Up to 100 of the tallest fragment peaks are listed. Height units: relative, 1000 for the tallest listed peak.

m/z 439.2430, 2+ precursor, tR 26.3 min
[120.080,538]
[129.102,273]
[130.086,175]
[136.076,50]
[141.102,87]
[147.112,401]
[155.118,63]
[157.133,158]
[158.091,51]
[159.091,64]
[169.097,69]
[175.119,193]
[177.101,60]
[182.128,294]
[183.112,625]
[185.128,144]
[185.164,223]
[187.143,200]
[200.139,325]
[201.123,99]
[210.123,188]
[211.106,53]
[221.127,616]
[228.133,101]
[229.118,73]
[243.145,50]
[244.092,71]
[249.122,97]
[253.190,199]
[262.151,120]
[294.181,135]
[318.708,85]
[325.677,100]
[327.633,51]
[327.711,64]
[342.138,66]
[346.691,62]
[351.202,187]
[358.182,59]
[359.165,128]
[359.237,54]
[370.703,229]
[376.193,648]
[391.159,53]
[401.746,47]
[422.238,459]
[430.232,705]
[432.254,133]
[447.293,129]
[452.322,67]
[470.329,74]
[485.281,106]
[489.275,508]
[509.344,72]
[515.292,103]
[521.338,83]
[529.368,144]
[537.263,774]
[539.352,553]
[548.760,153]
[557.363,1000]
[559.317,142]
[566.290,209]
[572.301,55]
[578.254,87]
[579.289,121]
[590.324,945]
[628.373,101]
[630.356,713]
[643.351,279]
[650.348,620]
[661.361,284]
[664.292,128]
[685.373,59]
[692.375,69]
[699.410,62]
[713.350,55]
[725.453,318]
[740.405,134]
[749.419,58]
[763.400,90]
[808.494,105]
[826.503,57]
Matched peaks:
  120.080 Imm-F
  129.102 y1-H2O
  130.086 y1-NH3
  147.112 y1
  200.139 a2
  210.123 b2-H2O
  211.106 b2-NH3
  228.133 b2
  244.092 internal DAG
  294.181 y2
  325.677 y6++
  351.202 y3
  391.159 internal DAGF
  422.238 y4
  430.232 prec-H2O++
  537.263 y5
  566.290 b6-H2O
  650.348 y6
  713.350 b7-H2O
  749.419 y7
Top candidate: QVIDAGFK 99%
Elemental formula: C40H64N10O12 | Calculated mass: 876.4705 Da | Precursor mass error: +1.1 ppm | Matched intensity: 32% | Bonds covered: 7 of 7 | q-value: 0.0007 | From protein: NADP-dependent oxidoreductase domain-containing protein (C35D10.6, Q18483) | Precursor neutral mass: 876.471 Da | Order not shown by the fragments: none

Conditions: The biological source of the sample is Caenorhabditis elegans. Peptides were produced with trypsin as the protease. The instrument in this experiment was Orbitrap Exploris 480; ions were fragmented by HCD.